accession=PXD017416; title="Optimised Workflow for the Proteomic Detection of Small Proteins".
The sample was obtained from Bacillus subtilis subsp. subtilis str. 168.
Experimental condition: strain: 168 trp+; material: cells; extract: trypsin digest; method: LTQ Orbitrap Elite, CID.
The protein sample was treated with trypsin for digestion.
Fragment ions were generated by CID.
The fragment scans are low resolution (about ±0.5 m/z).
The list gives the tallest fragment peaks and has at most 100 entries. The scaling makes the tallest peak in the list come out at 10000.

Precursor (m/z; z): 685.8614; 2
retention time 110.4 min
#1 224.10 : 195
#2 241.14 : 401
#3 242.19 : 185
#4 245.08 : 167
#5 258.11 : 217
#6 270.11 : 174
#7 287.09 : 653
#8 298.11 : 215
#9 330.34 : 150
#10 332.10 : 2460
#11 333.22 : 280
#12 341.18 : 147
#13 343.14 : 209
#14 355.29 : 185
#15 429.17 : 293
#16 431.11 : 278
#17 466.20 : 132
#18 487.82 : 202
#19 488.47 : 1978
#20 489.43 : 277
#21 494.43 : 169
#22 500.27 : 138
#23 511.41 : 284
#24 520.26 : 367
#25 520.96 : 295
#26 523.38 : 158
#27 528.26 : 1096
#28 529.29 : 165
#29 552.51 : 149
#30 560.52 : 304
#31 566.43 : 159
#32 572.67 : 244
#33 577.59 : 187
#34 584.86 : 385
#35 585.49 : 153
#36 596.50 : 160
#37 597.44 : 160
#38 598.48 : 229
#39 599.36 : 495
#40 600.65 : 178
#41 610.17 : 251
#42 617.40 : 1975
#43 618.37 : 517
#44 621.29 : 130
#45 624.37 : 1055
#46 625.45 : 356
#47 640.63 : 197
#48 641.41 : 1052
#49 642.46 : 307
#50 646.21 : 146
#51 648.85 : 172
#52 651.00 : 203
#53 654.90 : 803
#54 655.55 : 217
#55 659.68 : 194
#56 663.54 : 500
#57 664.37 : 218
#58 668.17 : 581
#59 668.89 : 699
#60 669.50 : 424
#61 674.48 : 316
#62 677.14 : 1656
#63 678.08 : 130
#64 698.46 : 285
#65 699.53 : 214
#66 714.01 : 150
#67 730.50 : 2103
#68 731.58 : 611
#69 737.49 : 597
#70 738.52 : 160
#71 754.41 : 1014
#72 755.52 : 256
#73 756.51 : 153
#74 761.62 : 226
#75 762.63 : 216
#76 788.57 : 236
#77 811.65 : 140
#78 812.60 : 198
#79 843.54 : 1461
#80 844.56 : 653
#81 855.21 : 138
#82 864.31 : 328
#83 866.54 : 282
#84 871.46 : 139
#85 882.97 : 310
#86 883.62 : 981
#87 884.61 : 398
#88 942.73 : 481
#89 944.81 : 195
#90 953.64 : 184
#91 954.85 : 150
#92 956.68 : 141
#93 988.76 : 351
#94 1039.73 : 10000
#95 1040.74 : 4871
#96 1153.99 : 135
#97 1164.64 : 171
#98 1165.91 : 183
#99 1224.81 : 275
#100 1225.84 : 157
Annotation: 488.47 is y4, 617.40 is y5 +E, 730.50 is y6 +L, 843.54 is y7 +L, 942.73 is y8 +V, 1039.73 is y9 +P, 332.10 is b2 +(cam)-C(cam)N, 429.17 is b3 +P, 528.26 is b4 +V, 641.41 is b5 +L, 754.41 is b6 +L, 883.62 is b7 +E, 1224.81 is b10 +PIM, 599.36 is y5-H2O, 624.37 is b5-NH3, 737.49 is b6-NH3, 866.54 is b7-NH3, 677.14 is p-H2O^2, 489.43 is y4+i, 529.29 is b4+i, 618.37 is y5+i, 625.45 is b5-NH3+i, 642.46 is b5+i, 731.58 is y6+i, 738.52 is b6-NH3+i, 755.52 is b6+i, 844.56 is y7+i, 884.61 is b7+i, 1040.74 is y9+i, 1225.84 is b10+i
Suggested sequence: (cam)-C(cam)NPVLLEPIMK
Est. probability: 90%
Modifications: carbamidomethylation on the N-terminus and carbamidomethylation on C1 | Chemical formula: C60H103N15O17S2 | Theoretical neutral mass: 1369.7098 Da | Backbone bonds with an ion: 7 of 10 | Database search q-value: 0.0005 | Organism: Bacillus subtilis | Residues the ladder does not order: C1-N2, P8-M10